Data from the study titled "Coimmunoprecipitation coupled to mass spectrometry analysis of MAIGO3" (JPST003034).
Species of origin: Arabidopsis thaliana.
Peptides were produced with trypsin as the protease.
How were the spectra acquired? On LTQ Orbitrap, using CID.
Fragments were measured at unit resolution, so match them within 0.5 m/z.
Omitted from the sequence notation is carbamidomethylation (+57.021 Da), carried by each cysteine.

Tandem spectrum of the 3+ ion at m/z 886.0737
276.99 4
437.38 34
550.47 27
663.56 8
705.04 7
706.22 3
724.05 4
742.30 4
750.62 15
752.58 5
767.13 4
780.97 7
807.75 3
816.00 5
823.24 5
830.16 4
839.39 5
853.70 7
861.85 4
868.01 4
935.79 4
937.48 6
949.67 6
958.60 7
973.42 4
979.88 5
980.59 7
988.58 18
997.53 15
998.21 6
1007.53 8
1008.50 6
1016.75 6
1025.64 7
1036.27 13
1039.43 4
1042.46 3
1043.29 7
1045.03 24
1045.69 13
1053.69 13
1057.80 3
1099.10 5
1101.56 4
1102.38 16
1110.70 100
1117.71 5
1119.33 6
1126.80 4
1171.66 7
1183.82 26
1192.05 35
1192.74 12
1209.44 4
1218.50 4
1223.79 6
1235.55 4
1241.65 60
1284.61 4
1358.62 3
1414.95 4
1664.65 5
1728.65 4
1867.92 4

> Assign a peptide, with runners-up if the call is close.
- DSSDSSYGNEEIFEAFQSLLYVR: 99%

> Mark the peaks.
437.38 [y3], 550.47 [y4], 663.56 [y5], 750.62 [y6], 1025.64 [y8], 1126.80 [y19 2+], 742.30 [b7], 1042.46 [b10], 1171.66 [b11], 1284.61 [b12], 780.97 [b14 2+], 997.53 [b18 2+], 1110.70 [b20 2+], 1192.05 [b21 2+], 1241.65 [b22 2+], 1117.71 [y19-H2O 2+], 988.58 [b18-H2O 2+], 1045.03 [b19-H2O 2+], 1101.56 [b20-H2O 2+]